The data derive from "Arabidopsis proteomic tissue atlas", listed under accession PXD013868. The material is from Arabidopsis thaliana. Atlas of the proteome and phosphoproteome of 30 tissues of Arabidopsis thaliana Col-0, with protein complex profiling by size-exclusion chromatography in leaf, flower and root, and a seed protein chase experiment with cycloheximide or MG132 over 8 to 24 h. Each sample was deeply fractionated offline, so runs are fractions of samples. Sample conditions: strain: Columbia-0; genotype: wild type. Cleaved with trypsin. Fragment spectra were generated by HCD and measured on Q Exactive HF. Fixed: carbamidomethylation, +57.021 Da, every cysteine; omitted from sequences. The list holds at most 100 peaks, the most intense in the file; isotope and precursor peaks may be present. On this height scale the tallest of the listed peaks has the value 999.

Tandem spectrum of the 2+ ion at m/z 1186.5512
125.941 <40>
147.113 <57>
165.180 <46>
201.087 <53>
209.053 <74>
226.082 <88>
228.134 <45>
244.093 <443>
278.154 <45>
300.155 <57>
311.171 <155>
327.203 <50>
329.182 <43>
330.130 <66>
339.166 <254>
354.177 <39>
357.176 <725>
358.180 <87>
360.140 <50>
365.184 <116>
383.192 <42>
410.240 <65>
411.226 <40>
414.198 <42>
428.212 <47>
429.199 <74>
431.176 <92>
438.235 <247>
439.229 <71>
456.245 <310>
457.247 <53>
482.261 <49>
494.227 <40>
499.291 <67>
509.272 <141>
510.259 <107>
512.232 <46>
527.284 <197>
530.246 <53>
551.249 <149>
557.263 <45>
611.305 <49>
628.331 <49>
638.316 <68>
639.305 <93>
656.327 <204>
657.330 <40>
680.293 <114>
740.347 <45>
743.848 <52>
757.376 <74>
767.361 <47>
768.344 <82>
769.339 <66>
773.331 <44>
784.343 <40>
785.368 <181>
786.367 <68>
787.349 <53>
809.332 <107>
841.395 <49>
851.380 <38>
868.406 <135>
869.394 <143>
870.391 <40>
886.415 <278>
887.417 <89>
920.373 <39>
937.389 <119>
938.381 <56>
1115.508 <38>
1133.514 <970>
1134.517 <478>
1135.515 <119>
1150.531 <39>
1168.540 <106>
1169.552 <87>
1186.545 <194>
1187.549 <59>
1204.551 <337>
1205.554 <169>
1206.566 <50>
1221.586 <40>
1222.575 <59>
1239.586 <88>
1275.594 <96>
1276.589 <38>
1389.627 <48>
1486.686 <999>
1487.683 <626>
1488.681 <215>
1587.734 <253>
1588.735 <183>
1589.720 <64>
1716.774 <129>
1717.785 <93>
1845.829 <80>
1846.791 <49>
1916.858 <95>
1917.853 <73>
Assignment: ENIVAEETPNAAPVQEEGESMK
Match probability: 99%
Mods: none | Calculated mass: 2371.0849 Da | Backbone bonds with an ion: 19 of 21 | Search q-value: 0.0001 | Protein: Methyl-CpG-binding domain-containing protein 11 (MBD11, Q9LW00) | Location: 160-181
Explained peaks: y14 (1486.686); y10 (1133.514); b3 (357.176); y14 isotope (1487.683); y10 isotope (1134.517); b2 (244.093); y11 (1204.551); b4 (456.245); b8 (886.415); b3-H2O (339.166); y15 (1587.734); b4-H2O (438.235); y14 2nd isotope (1488.681); b6 (656.327); b5 (527.284); precursor++ (1186.545); y15 isotope (1588.735); b7 (785.368); y11 isotope (1205.554); y5 (551.249); b8-NH3 (869.394); b5-H2O (509.272); b8-H2O (868.406); y16 (1716.774); y8 (937.389); y10 2nd isotope (1135.515); y3 (365.184); y6 (680.293); b5-NH3 (510.259); y7 (809.332); b11 (1168.540); y12 (1275.594); y18 (1916.858); y16 isotope (1717.785); b6-NH3 (639.305); int AEET (431.176); b8 isotope (887.417); b12 (1239.586); b2-H2O (226.082); b11 isotope (1169.552); b3 isotope (358.180); b7-NH3 (768.344); y17 (1845.829); int VAEE (429.199); a7 (757.376); y18 isotope (1917.853); b7 isotope (786.367); b6-H2O (638.316); a5 (499.291); int AEE (330.130); int VAE (300.155); y1 (147.113); int AE (201.087); b4 isotope (457.247); y14++ (743.848); int EET (360.140); int NIV (327.203); y11 2nd isotope (1206.566); a6 (628.331); y13 (1389.627); b7-H2O (767.361); y2 (278.154); int NI (228.134); a3 (329.182); b8-NH3 isotope (870.391); y4 (494.227); b12-H2O (1221.586); b6 isotope (657.330); y8-NH3 (920.373); int PNAA (354.177); b11-H2O (1150.531); y12 isotope (1276.589); y10-H2O (1115.508)